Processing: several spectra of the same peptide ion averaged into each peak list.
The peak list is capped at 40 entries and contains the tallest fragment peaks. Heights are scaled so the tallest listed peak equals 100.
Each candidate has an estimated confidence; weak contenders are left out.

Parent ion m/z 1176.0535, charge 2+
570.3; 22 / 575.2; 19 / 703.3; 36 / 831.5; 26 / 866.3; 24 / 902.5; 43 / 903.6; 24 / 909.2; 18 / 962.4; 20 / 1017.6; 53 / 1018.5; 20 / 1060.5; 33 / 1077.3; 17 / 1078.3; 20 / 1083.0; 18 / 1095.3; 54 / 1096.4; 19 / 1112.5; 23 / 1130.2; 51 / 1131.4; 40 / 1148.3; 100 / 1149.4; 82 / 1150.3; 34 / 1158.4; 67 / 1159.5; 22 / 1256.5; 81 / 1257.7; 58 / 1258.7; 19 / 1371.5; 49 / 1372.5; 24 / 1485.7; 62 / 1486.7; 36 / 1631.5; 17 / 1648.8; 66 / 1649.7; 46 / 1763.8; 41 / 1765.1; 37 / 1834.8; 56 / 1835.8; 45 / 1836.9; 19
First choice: TSGATVADYNDAPADAQQSEVLK
ID confidence: secure, 98%
Modifications: none
Elemental formula: C98H155N27O40
Theoretical neutral mass: 2350.0925 Da
Intensity explained: 65%
Organism: Escherichia coli
Stretches of unproven order: T1-V6, A12-A14, S19-K23
Identified fragments:
y12+: 1256.5
y15+: 1648.8
y14+: 1485.7
y12+ isotope: 1257.7
y17+: 1834.8
b11+: 1095.3
y9+: 1017.6
y13+: 1371.5
y15+ isotope: 1649.7
y17+ isotope: 1835.8
y8+: 902.5
y16+: 1763.8
y14+ isotope: 1486.7
y6+ or b8+: 703.3
y7+: 831.5
y13+ isotope: 1372.5
y8+ isotope: 903.6
b9+: 866.3
b7-H2O+: 570.3
y9+ isotope: 1018.5
b10-H2O+: 962.4
b11-NH3+: 1078.3
b11+ isotope: 1096.4
y5+: 575.2
y17-H2O++: 909.2
b11-H2O+: 1077.3
b17-NH3+ or y15-NH3+: 1631.5

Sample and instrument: This sample is of Escherichia coli origin. Tandem mass spectra were obtained by CID. The fragment scans are low resolution (about ±0.5 m/z).